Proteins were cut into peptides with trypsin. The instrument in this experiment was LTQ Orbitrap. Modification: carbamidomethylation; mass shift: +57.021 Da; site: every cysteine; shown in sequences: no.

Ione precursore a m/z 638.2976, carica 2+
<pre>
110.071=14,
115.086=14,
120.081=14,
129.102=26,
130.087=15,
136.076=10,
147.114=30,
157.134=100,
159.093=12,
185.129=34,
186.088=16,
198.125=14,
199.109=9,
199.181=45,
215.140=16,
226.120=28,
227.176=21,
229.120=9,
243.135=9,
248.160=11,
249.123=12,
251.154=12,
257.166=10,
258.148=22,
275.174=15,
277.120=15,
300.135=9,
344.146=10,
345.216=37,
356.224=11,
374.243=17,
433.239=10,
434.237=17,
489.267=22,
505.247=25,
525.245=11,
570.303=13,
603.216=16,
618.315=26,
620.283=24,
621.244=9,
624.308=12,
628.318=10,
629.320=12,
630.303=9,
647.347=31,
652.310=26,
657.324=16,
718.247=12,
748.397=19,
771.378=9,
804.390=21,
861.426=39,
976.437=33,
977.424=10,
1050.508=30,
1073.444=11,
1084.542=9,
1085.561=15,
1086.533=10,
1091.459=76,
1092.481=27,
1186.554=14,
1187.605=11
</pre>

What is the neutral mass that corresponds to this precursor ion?
The value is 1274.581 Da, the product of (m/z − 1.00728) and 2.

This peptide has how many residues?
A total of 11 residues.

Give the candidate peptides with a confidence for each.
1. ALDDGWEDVQK (99%)

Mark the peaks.
y1-H2O = 129.102; y1-NH3 = 130.087; y1 = 147.114; a2 = 157.134; imm(W) = 159.093; b2 = 185.129; y2-NH3 = 258.148; y2 = 275.174; int. LDD = 344.146; y3 = 374.243; y4 = 489.267; y5 = 618.315; y6 = 804.390; y7 = 861.426; y8 = 976.437; y9-H2O = 1073.444; y9 = 1091.459; y10-H2O = 1186.554

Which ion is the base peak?
The ion observed at m/z 157.134 is a2. It represents the first 2 residues (AL), charge 1+, minus CO.

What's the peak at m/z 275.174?
The peak at m/z 275.174 is assigned to y2, which represents the last 2 residues (QK), charge 1+.

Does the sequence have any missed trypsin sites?
The peptide contains none.

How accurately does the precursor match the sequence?
The computed m/z is 638.2962; the error is therefore +2.2 ppm.